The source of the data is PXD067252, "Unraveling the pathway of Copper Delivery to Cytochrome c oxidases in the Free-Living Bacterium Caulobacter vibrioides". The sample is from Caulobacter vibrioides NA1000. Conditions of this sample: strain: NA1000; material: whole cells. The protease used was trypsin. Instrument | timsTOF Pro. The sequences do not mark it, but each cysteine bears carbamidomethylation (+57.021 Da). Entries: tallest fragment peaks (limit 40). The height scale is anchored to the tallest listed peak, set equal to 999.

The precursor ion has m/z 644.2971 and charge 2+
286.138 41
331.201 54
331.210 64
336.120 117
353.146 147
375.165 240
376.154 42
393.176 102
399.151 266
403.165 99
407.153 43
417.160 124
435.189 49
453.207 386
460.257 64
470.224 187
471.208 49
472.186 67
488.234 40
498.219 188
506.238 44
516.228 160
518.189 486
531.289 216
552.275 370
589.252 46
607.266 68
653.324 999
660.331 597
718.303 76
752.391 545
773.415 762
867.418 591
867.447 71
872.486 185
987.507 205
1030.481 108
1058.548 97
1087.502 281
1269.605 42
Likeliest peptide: EAGYDVTVYDR
Confidence in the match: firm
Formula: C56H82N14O21
Monoisotopic mass: 1286.5779 Da
Mass error: +1.4 ppm
Matched intensity: 49%
Backbone bonds with an ion: 7 of 10
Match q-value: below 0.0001
Source protein: Glutamate synthase (NADPH) small chain GltD (gltD, A0A0H3CCY2)
Taxon: Caulobacter vibrioides
Precursor neutral mass: 1286.580 Da
Stretches of unproven order: E1-A2, Y9-R11
Assigned peaks: [(336.120, "internal-GYD"), (407.153, "internal-AGYD"), (435.189, "internal-GYDV"), (453.207, "y3"), (518.189, "b5-H2O"), (552.275, "y4"), (653.324, "y5"), (718.303, "b7-H2O"), (752.391, "y6"), (867.418, "y7"), (1030.481, "y8"), (1087.502, "y9")]
Probable co-eluting peptide: ETADVIEAEGVR, 2+, precursor 644.82. Ions: y3 331.210, b4 417.160, b5 516.228, y5 531.289, y6 660.331, y7 773.415, y8 872.486, y9 987.507, y10 1058.548